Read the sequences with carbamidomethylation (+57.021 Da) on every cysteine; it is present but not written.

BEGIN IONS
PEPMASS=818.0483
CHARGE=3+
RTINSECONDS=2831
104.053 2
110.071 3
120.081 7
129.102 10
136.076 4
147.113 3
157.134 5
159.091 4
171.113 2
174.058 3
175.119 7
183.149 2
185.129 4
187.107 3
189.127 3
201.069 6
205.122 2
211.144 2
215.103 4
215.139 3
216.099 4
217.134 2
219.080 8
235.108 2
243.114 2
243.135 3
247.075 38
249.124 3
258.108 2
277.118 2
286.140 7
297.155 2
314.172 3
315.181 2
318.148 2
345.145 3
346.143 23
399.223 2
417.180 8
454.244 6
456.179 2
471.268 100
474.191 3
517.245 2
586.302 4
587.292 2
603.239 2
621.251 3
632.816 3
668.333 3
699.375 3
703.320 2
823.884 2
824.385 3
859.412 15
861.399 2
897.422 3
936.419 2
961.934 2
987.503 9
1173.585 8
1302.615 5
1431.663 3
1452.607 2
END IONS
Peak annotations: y4 (471.268); b2 (247.075); b3 (346.143); y7 (859.412); y8 (987.503); b4 (417.180); y9 (1173.585); a2 (219.080); int. DVA (286.140); F immonium (120.081); y1 (175.119); y4-17 (454.244); int. AI-28 (157.134); y10 (1302.615); int. AI (185.129); y5 (586.302); W immonium (159.091); int. SQ (216.099); int. DV (215.103); int. EF-28 (249.124); int. AIE (314.172); int. DV-28 (187.107); int. IE-28 (215.139); int. IE (243.135); y6 (699.375); y14^2 (897.422); y13^2 iso1 (824.385); y11 (1431.663); y15^2 (961.934); int. KCLD (517.245); a3 (318.148); int. VA (171.113); M immonium (104.053); int. FS (235.108); int. PAQ (297.155); int. QE (258.108); int. DVAI (399.223); y9^2 (587.292); int. WK (315.181); y13^2 (823.884); int. EF (277.118)
Rank 1: MDVAIEFSQEEWKCLDPAQR, probability 0.99
Calculated monoisotopic mass: 2451.1199 Da | Mass error: +1.3 ppm | Share of listed intensity explained: 83% | Cleavages seen: 15 of 19

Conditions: Sample conditions: run type: standard. The fragments were produced by HCD. Origin: chemical peptide synthesis.